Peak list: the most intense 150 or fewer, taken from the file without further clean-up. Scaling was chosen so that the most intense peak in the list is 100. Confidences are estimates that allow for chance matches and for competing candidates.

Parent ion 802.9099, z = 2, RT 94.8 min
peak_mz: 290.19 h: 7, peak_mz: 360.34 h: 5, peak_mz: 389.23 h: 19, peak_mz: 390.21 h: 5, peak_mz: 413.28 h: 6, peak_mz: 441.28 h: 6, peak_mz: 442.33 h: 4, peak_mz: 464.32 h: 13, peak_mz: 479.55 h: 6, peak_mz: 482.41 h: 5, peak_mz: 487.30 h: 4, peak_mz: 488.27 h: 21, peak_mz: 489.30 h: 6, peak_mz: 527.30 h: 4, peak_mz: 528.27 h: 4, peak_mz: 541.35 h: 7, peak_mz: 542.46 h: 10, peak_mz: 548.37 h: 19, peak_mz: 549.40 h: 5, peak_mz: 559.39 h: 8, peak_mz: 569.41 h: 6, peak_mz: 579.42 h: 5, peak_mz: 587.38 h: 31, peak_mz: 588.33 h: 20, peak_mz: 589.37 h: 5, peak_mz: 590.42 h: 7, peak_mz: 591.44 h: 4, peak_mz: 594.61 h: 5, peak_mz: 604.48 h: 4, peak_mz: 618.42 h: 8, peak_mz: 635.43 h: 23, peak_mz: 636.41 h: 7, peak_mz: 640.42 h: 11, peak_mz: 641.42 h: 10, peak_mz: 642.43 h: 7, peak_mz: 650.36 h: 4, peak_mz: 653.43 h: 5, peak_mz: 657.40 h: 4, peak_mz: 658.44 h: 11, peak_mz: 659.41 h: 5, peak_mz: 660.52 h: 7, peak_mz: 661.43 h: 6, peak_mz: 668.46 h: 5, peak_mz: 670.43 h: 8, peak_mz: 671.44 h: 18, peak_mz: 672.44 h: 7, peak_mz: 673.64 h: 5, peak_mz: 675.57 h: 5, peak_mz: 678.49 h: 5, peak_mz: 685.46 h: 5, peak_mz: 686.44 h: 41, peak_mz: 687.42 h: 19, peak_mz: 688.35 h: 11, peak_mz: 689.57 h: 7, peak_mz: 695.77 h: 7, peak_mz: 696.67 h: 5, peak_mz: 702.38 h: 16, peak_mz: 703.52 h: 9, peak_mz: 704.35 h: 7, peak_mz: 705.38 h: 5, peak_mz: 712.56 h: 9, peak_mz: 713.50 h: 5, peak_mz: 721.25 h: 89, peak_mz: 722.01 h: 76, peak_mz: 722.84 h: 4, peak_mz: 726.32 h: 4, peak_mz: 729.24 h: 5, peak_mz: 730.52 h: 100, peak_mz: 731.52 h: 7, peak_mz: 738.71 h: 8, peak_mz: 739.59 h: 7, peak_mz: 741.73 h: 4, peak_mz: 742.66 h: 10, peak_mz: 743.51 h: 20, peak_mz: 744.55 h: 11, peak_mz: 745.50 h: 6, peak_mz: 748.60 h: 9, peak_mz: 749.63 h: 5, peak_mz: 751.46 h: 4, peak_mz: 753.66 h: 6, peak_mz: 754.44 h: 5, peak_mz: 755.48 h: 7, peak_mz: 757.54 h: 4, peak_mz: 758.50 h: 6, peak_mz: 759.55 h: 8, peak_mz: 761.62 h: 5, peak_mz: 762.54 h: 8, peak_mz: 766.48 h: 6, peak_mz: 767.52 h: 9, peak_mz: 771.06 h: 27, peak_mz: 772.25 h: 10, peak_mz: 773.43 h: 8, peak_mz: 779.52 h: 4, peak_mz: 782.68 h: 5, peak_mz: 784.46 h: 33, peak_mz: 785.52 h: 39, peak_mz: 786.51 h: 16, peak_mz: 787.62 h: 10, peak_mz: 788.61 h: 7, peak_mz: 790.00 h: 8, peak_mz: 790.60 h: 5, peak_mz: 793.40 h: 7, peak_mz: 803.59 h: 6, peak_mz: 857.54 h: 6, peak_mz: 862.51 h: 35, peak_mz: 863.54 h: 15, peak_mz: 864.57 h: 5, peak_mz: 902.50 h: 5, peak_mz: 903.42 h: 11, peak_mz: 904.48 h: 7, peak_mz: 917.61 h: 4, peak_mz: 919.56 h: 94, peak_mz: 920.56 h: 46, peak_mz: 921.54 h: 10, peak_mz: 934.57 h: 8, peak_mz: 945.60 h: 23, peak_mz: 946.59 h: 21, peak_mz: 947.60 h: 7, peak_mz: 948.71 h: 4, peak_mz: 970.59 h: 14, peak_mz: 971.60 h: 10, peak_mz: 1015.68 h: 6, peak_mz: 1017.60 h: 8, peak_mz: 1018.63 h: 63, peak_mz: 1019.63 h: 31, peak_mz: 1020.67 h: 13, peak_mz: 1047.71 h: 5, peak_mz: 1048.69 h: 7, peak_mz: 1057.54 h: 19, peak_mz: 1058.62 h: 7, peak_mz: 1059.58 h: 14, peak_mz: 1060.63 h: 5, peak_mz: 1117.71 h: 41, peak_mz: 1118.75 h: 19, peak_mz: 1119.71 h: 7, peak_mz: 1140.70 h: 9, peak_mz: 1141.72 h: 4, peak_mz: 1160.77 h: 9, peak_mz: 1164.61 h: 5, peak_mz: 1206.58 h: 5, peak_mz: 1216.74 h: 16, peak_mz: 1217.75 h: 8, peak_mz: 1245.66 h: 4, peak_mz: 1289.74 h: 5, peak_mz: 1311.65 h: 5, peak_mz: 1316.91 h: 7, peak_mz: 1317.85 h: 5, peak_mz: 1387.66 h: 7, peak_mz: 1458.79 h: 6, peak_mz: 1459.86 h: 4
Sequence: unknown

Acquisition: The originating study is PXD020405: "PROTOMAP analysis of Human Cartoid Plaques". The sample was sourced from Homo sapiens. Conditions of this sample: material: carotid atherosclerotic plaque tissue; clinical group: carotid atherosclerosis; method: SDS-PAGE in-gel tryptic digest, label-free LC-MS/MS; fraction: gel band 9. Proteolytic enzyme: trypsin. Fragmented using CID. Fragment tolerance: 0.5 m/z.